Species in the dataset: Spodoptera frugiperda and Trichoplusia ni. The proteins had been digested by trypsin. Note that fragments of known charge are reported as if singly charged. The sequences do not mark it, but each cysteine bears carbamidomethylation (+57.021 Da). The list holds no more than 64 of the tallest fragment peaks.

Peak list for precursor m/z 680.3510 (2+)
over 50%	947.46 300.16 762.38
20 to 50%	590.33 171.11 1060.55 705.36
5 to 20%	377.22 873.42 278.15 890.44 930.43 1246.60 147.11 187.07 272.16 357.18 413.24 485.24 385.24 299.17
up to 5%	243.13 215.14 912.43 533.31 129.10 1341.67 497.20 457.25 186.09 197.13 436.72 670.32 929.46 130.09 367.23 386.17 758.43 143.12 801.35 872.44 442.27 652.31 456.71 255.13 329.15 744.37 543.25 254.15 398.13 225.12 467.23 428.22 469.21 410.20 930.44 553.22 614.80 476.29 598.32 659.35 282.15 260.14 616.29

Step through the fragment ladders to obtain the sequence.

Since the precursor at m/z 680.3510 has charge 2+, its neutral mass is 1358.687 Da.

In the y series, reading runs from the C-terminus and begins at water plus a proton (19.018):
y1 147.11: +128.09 = K
y2 278.15: +131.04 = M
y3 377.22: +99.07 = V
y4 476.29: +99.07 = V
y5 533.31: +57.02 = G
y6 590.33: +57.02 = G
y7 705.36: +115.03 = possibly D
y8 762.38: +57.02 = G
y9 890.44: +128.06 = Q
y10 947.46: +57.02 = G
y11 1060.55: +113.09 = L/I
y13 1246.60: +186.05 = tentatively A + D, or E + G, order unknown
Taking the last y ion from MH+ leaves 113.09 = L/I

b series, N-terminal residue first, counted from a proton (1.007):
b2 171.11: +170.10 = tentatively A + V, or G + L/I, order unknown
b3 300.16: +129.05 = E
b4 413.24: +113.08 = L/I
b6 598.32: +185.08 = tentatively A + N, or G + Q, order unknown

Across the two ladders, b 171.11 to the complement of y 1246.60: 57.01 = G

Together the steps give LGELGQG{115.03}GGVVMK, with each open stretch written as its mass. L is written for L/I.

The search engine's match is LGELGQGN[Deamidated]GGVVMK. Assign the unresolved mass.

N[Deamidated] accounts for the 115.03 gap (calc. 115.027).
Total: 1358.686 Da calculated, 1358.687 Da from the precursor.

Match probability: 99%
Identified fragments: 129.10 y1-18, 130.09 y1-17, 143.12 a2, 147.11 y1, 171.11 b2, 186.09 int(GQ), 187.07 int(GE), 215.14 int(EL-28), 225.12 int(EL-18), 243.13 int(EL), 260.14 y2-18, 272.16 a3, 278.15 y2, 282.15 b3-18, 299.17 int(LGQ), 300.16 b3, 329.15 int(N[Deamidated]GGV), 357.18 int(GELG), 377.22 y3, 385.24 a4, 413.24 b4, 428.22 int(ELGQ), 476.29 y4, 533.31 y5, 590.33 y6, 598.32 b6, 614.80 y13-18^2, 705.36 y7, 762.38 y8, 873.42 y9-17, 890.44 y9, 930.44 y10-17, 947.46 y10, 1060.55 y11, 1246.60 y13